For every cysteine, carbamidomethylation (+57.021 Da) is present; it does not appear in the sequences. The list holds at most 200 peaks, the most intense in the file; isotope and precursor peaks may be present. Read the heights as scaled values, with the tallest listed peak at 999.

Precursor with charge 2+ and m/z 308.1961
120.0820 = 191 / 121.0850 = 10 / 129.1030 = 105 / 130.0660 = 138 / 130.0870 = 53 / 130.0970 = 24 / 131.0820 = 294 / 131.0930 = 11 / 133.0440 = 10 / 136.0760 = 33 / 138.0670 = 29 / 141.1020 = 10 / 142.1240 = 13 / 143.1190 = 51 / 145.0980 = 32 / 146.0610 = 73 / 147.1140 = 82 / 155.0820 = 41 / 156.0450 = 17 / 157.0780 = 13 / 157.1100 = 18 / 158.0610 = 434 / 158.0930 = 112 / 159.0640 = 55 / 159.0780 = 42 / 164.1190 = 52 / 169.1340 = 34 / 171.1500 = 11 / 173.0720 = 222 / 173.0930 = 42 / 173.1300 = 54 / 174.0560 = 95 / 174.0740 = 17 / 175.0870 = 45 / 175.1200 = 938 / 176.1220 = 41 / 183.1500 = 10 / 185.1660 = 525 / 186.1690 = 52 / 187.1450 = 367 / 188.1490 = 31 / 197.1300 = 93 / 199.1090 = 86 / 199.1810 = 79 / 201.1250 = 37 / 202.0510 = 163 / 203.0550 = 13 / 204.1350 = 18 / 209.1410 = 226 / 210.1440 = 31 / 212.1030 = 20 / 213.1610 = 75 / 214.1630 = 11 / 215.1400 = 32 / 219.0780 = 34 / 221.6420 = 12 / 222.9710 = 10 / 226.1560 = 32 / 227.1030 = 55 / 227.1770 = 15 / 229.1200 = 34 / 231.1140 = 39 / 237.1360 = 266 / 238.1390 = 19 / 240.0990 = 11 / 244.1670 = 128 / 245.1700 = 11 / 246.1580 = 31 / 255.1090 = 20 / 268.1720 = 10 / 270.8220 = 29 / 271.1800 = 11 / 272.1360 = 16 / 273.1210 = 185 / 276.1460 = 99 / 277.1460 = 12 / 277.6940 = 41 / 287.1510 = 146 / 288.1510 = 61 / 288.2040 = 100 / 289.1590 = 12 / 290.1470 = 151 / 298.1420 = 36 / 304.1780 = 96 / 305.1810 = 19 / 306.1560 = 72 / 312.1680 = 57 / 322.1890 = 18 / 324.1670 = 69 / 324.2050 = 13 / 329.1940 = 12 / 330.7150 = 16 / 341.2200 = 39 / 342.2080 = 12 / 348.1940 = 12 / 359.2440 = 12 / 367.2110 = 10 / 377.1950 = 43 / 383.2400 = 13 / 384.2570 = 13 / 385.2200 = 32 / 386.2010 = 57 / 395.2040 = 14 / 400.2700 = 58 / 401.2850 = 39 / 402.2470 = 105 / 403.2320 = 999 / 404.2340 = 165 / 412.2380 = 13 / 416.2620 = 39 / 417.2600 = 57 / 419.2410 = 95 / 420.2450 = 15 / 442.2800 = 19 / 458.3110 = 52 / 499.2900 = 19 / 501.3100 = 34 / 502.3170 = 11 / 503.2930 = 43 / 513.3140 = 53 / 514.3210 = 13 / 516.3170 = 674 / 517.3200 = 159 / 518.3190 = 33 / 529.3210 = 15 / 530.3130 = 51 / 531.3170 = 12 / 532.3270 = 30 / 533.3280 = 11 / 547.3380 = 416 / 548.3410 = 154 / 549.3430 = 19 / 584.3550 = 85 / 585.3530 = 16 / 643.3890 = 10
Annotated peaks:
y1	147.1140
y2	204.1350
y5	403.2320
y6	516.3170
b2	213.1610
b4	341.2200
y1-H2O	129.1030
y1-NH3	130.0870
y5-NH3	386.2010
y6-NH3	499.2900
a2	185.1660
a2 isotope	186.1690
b2 isotope	214.1630
y5 isotope	404.2340
y6 isotope	517.3200
y6 2nd isotope	518.3190
Putative peptide: VLAGAGK - 95%
Chemical formula: C27H50N8O8
Mass error: +4.0 ppm
Explained intensity: 28%
Backbone bonds with an ion: 5 of 6
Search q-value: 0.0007
Order taken from the database: A3-G4

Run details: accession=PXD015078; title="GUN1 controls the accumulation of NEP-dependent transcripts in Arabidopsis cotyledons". The sample derives from Arabidopsis thaliana. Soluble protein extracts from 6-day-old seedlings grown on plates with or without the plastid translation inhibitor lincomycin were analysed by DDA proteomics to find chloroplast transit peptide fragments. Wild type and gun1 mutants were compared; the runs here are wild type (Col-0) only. Sample details: strain: Col-0; genotype: wild type; material: seedlings (cotyledons); treatment: lincomycin; time: 6 days after sowing; extract: soluble protein fraction. Proteins were proteolysed with trypsin. Spectra were acquired on Q Exactive.